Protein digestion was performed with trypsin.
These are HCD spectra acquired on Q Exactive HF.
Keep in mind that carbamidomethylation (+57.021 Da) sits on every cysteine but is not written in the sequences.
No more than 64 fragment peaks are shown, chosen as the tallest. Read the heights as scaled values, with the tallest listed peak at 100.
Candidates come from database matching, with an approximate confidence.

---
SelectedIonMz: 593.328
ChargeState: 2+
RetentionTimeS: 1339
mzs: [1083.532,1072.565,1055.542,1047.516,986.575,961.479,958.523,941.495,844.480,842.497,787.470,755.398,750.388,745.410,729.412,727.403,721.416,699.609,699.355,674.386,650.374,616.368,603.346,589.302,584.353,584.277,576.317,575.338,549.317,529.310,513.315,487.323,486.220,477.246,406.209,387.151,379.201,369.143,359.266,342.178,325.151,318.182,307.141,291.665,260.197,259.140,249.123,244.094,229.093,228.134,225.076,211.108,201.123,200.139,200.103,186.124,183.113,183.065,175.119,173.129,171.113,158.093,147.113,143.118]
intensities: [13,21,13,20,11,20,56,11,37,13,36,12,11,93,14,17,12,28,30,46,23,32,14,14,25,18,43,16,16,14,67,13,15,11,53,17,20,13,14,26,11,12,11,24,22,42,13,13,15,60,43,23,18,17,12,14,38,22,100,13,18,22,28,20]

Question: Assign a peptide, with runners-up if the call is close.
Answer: LNNVEEQVLK (99%)

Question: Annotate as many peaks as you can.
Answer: 147.113 = y1+; 260.197 = y2+; 359.266 = y3+; 487.323 = y4+; 616.368 = y5+; 745.410 = y6+; 844.480 = y7+; 958.523 = y8+; 1072.565 = y9+; 228.134 = b2+; 342.178 = b3+; 727.403 = y6-H2O+; 941.495 = y8-NH3+; 1055.542 = y9-NH3+; 211.108 = b2-NH3+; 325.151 = b3-NH3+; 200.139 = a2+; 369.143 = internal EEQ-H2O; 387.151 = internal EEQ; 486.220 = internal VEEQ

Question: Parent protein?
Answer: T6D22.8 (Q9LN08), residues 80 to 89; the same sequence is also encoded elsewhere (other genes: 1).

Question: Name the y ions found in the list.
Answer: y1, y2, y3, y4, y5, y6, y7, y8 and y9.

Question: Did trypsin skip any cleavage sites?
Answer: The peptide contains none.